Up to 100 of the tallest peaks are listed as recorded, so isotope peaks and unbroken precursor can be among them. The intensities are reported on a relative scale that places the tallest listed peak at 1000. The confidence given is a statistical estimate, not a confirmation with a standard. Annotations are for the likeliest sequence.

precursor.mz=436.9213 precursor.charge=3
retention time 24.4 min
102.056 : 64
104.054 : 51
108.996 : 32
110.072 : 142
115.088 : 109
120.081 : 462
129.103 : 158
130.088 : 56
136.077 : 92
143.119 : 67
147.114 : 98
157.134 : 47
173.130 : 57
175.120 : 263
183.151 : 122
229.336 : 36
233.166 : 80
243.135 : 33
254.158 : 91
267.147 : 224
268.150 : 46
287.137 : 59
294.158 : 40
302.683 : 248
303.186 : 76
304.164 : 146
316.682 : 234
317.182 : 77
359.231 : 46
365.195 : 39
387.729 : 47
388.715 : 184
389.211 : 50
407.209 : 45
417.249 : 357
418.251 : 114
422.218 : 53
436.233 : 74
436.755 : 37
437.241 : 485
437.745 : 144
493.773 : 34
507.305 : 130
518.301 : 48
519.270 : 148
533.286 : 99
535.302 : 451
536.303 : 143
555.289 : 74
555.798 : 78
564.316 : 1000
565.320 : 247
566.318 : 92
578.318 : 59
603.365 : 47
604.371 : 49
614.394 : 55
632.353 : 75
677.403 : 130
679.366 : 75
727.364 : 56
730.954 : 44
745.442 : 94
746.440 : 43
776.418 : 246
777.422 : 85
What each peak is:
175.120: y1+
304.164: y2+
417.249: y3+
564.316: y4+
677.403: y5+
387.729: y6++
535.302: b6+
632.353: b7+
316.682: b7++
745.442: b8+
287.137: y2-NH3+
143.119: a2+
507.305: a6+
243.135: internal-IE
294.158: internal-HGV
365.195: internal-AHGV
102.056: immonium E
110.072: immonium H
120.081: immonium F
317.182: b7++ iso1
418.251: y3+ iso1
536.303: b6+ iso1
565.320: y4+ iso1
566.318: y4+ iso2
746.440: b8+ iso1
Ranking:
* GIAHGVPIFIER	0.99
Molecular formula: C61H97N17O15
Theoretical neutral mass: 1307.7350 Da
Precursor error: +5.4 ppm
Bonds covered: 6 of 11
Observed mass: 1307.742 Da

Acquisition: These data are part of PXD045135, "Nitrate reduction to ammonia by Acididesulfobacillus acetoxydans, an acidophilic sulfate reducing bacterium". Biological source: Acididesulfobacillus acetoxydans. Sample conditions: strain: DSM 29876; material: cells; medium: anoxic basal medium with glycerol and yeast extract; time: mid-exponential phase; treatment: nitrate as electron acceptor (20 mM nitrate). The peptides come from proteins digested with trypsin. Fragment spectra were generated by HCD and measured on Orbitrap Exploris 480.